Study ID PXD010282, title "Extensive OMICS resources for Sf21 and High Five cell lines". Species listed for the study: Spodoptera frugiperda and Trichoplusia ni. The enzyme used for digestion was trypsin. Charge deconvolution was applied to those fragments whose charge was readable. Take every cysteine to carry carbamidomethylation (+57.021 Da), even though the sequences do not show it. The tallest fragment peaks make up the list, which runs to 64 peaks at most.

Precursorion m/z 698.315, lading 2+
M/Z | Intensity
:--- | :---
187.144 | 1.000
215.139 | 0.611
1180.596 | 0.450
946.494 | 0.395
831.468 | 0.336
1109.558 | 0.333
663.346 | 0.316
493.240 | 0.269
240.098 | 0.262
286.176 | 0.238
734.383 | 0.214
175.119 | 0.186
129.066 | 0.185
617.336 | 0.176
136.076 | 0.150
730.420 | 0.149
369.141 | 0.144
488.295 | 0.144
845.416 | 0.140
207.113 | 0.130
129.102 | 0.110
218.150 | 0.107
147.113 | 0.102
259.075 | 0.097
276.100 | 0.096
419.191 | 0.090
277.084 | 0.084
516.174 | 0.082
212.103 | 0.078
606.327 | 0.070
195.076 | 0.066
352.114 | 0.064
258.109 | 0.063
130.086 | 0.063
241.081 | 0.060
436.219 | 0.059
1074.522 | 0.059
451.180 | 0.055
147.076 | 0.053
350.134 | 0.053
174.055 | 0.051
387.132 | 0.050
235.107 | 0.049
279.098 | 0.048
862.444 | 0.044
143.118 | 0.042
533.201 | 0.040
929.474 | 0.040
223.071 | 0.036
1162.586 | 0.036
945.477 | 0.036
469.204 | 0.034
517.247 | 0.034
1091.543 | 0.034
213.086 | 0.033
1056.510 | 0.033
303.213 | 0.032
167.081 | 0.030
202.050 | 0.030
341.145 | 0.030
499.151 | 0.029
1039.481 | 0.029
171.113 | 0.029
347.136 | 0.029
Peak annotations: 129.102: y(1)-H2O, 130.086: y(1)-NH3, 147.113: y(1), 218.150: y(2), 240.098: b(2)-H2O, 241.081: b(2)-NH3, 258.109: b(2), 347.136: M[Oxidation]QA internal, 369.141: b(3)-H2O, 419.191: y(3)-NH3, 436.219: y(3), 493.240: y(4), 516.174: b(4)-H2O, 533.201: QEM[Oxidation]Q internal, 606.327: y(5), 663.346: y(6), 734.383: y(7), 845.416: y(8)-NH3, 862.444: y(8), 945.477: y(9)-CH4SO, 1074.522: y(10)-CH4SO
Sequence: EQEM[Oxidation]QAGLGW[Dioxidation]AK (confidence 90%)
Modified residues: oxidation on M4 and dioxidation on W10
Backbone bonds with an ion: 9 of 11
Stretches of unproven order: E1-Q2, E3-M4